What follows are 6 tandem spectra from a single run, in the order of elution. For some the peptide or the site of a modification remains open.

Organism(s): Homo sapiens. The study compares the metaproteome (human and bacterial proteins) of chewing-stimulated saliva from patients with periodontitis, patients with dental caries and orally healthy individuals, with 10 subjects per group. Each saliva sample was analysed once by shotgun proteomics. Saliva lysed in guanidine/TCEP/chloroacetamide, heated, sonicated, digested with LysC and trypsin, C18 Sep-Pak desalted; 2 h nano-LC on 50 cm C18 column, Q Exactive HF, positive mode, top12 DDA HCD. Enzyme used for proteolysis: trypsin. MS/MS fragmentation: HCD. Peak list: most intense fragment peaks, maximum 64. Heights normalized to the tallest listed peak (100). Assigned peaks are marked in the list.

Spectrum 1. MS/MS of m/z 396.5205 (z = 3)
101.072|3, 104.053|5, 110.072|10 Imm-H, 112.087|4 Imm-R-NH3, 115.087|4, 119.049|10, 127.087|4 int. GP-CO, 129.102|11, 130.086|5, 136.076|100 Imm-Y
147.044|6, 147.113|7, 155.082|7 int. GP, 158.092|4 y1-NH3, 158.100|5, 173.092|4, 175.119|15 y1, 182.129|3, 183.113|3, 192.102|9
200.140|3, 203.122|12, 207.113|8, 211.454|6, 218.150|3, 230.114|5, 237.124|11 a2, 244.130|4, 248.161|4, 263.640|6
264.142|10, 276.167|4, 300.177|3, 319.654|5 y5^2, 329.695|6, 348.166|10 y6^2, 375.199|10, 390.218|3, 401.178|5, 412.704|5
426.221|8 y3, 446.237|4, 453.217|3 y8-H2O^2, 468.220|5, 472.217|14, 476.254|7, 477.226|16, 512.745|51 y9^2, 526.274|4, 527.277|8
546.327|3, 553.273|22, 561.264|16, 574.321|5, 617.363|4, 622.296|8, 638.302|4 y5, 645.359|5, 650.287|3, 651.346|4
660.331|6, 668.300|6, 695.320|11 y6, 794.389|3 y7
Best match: YTQ(deam)VGPDHNR
Confidence in the match: 0.99
Chemical formula: C50H74N16O18
Precursor error: +2.5 ppm
Species: Homo sapiens
Measured neutral mass: 1186.540 Da
Order taken from the database: T2-Q3, P6-D7, H8-N9

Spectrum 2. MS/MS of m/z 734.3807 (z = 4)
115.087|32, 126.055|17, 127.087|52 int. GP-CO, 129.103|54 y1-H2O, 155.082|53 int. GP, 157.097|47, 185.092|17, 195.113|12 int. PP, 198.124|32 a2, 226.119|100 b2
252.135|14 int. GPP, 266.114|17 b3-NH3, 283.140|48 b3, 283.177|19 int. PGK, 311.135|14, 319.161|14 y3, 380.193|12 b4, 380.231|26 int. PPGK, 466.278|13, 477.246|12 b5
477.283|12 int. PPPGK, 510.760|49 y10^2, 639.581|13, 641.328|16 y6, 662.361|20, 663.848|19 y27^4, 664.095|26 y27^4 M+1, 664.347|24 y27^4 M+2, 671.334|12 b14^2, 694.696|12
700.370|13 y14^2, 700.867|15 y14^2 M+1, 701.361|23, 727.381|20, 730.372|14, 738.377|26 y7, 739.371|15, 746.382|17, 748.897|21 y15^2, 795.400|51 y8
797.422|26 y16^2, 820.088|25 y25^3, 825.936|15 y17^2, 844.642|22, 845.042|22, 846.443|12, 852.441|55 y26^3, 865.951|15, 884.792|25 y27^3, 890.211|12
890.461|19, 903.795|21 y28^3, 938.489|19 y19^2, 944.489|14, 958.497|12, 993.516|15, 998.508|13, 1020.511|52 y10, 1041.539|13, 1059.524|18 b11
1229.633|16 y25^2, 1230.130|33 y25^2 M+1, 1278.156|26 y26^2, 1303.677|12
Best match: PQGPPPQGGN(deam)KPQGPPPPGKPQGPPPQGDK
Confidence in the match: 0.50
Could also be: PQGPPPQ(deam)GGNKPQGPPPPGKPQGPPPQGDK, 0.35
Positional isomers that this scan does not fully resolve.
Measured neutral mass: 2933.494 Da

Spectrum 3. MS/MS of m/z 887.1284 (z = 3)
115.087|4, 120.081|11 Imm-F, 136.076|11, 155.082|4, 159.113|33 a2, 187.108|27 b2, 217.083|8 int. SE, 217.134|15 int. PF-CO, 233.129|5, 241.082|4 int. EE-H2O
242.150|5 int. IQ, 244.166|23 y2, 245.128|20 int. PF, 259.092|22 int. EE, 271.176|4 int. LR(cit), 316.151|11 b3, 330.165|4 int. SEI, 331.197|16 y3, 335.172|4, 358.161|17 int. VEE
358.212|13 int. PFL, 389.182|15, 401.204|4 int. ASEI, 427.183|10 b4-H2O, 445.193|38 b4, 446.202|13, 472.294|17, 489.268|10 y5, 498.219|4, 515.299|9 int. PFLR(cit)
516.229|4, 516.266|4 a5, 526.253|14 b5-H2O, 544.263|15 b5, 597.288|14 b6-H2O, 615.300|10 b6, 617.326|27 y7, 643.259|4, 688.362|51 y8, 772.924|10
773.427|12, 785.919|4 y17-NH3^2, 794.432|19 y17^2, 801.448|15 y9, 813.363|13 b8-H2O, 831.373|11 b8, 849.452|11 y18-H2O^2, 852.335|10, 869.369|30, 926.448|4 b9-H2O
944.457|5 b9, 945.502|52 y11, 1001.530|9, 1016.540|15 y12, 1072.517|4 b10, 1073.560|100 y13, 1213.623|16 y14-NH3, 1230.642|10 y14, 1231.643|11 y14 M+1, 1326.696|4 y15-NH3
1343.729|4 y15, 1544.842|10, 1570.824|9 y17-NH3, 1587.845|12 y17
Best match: SVEEVASEIQPFLR(cit)GAGSIAGASASPK
Confidence in the match: 0.99
Chemical formula: C115H187N31O41
Precursor error: +5.0 ppm
Species: Homo sapiens
Measured neutral mass: 2658.363 Da
Order taken from the database: S1-V2, S7-E8, P11-F12, G17-S18, G21-A22, S23-A24, P26-K27

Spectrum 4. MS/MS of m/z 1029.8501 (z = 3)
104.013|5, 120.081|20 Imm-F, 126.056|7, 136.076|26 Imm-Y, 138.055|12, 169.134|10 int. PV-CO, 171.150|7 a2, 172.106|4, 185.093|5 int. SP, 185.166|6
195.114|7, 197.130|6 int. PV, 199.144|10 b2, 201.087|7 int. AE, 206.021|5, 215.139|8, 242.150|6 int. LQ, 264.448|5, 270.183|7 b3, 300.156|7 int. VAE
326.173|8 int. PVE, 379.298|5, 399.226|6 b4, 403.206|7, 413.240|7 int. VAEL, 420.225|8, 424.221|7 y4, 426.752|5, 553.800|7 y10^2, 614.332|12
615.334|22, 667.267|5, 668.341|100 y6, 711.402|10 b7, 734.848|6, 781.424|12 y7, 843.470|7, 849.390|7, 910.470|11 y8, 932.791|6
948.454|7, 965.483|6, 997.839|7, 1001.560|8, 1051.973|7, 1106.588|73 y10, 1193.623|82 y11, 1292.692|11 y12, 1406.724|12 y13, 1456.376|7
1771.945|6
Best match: VVAELQAGTC(cam)FINNYNVSPVELPFGGYK isolated at M+1
Confidence in the match: 0.85
Could also be: anything else, 0.15
Chemical formula: C141H212N34O42S
Species: Homo sapiens
Measured neutral mass: 3086.528 Da (M+1 peak)
Order taken from the database: L5-A7, G8-Y15, P19-V20, P23-F24, G25-K28

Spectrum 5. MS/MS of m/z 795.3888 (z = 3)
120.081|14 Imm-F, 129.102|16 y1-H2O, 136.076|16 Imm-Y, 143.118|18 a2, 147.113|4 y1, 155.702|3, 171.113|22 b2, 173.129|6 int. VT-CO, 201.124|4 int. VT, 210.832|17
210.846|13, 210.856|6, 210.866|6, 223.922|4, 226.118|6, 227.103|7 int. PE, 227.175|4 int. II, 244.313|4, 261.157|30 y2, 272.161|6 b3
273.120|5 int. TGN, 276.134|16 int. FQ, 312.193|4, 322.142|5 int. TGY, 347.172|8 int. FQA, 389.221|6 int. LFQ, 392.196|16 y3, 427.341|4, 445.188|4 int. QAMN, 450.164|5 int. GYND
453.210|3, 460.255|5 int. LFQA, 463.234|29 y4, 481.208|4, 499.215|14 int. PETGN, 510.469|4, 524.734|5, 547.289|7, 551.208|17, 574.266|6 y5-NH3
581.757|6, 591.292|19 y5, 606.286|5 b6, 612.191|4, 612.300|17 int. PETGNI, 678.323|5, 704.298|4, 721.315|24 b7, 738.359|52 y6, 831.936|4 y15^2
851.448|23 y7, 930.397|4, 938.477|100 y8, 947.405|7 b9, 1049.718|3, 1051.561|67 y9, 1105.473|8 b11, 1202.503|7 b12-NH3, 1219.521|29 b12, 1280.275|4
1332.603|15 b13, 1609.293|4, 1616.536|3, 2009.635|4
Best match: AVTGYNDPETGNIISLFQAMNK isolated at M+1
Confidence in the match: 0.85
Could also be: AVTGYNDPETGN(deam)IISLFQAMNK, 0.05
The extra dalton could be deamidation or an isotope peak.
Chemical formula: C104H163N27O35S
Species: Homo sapiens
Measured neutral mass: 2383.145 Da (M+1 peak)
Order taken from the database: A1-V2, G4-N6, P8-E9, T10-G11

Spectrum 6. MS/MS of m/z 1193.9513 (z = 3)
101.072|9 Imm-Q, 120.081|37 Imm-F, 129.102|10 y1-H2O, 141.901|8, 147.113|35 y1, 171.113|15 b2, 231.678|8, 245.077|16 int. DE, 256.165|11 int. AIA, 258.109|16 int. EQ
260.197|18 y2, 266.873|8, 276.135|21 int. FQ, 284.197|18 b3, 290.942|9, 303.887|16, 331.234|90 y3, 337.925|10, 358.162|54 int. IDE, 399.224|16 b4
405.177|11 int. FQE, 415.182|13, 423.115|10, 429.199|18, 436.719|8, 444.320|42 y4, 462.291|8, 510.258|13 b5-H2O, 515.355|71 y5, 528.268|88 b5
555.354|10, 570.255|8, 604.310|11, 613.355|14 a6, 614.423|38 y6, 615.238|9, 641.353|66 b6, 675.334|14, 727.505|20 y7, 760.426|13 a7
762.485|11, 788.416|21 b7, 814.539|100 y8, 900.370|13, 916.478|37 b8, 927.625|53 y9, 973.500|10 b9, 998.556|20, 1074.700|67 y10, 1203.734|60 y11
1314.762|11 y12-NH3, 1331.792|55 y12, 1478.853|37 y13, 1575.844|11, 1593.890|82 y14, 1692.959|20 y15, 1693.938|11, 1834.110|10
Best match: AVIDEIFQGLDANQDEQVDFQEFISLVAIALK isolated at M+1
Confidence in the match: 0.90
Chemical formula: C162H252N38O53
Species: Homo sapiens
Measured neutral mass: 3578.832 Da (M+1 peak)
Order taken from the database: A1-V2, L10-Q17